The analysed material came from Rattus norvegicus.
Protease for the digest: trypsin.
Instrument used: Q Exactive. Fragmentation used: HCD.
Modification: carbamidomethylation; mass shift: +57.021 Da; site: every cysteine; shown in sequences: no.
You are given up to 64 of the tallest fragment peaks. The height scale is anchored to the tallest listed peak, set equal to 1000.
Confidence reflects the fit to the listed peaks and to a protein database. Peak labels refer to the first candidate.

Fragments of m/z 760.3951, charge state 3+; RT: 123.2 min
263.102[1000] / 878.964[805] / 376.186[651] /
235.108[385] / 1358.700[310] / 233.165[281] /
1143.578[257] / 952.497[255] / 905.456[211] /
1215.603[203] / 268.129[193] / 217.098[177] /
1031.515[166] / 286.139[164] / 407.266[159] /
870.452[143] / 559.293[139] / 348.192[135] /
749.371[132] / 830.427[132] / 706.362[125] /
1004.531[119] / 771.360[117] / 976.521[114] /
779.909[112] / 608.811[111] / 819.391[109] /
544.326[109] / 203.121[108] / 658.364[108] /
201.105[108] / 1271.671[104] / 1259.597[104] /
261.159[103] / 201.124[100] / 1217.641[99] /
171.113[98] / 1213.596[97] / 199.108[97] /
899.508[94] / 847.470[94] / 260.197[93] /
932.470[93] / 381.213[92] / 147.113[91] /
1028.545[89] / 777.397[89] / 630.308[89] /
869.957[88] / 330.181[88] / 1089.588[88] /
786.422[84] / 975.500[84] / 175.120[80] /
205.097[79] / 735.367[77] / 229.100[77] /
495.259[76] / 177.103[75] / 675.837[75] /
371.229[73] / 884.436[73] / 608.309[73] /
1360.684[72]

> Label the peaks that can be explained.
{"y1": 147.11, "y2": 260.20, "y3": 407.27, "y4": 544.33, "y5": 658.36, "y6": 786.42, "y7": 899.51, "y8": 1028.55, "y9": 1143.58, "y10": 1271.67, "y11": 1358.70, "b6": 735.37}

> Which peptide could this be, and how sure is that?
FELFPTSVSKDELQNHFIK (very strong, 98%)

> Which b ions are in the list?
b6.

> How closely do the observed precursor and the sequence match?
Calculated m/z 760.3951 implies an error of 0.0 ppm.

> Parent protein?
UDP-glucuronosyltransferase (AC114845.1, F1M3E3), residues 74 to 92.